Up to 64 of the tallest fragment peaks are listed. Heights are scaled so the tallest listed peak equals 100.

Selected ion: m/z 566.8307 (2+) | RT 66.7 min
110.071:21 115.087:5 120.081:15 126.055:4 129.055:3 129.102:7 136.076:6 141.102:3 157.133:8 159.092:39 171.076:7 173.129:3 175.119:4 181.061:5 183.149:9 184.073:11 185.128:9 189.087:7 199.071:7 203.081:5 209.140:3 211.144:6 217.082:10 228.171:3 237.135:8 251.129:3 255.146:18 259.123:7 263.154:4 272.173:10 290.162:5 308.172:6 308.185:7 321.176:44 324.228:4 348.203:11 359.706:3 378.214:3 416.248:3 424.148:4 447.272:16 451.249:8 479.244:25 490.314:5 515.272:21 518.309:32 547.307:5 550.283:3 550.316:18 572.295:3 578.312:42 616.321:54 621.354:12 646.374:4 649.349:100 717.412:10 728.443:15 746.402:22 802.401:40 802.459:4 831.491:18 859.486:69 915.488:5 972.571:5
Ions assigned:
m/z 110.071: immonium H
m/z 308.172: HVA internal
m/z 324.228: PLL internal
m/z 348.203: PLH internal
m/z 447.272: PLHV internal
m/z 451.249: a4
m/z 479.244: b4
m/z 518.309: PLHVA internal
m/z 550.316: a5
m/z 578.312: b5
m/z 621.354: a6
m/z 649.349: b6
m/z 746.402: b7
m/z 831.491: a8
m/z 859.486: b8
m/z 972.571: b9
Possible identities:
1. MPLHVAPLLAA | 98%
Mods: none
Elemental formula: C53H89N13O12S
Precursor error: -0.5 ppm
Matched intensity: 47%
Bond coverage: 6 of 10
Observed mass: 1131.647 Da
Order taken from the database: M1-H4

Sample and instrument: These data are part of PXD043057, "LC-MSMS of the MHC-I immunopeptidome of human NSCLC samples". Species: Homo sapiens. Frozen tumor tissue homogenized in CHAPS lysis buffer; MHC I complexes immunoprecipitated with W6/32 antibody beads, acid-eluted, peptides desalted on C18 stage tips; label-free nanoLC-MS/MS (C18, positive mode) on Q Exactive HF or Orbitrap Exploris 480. Conditions of this sample: material: lung tumor tissue; clinical group: non-small cell lung carcinoma; extract: MHC class I immunoprecipitation (W6/32), eluted peptides. No protease was added before measurement.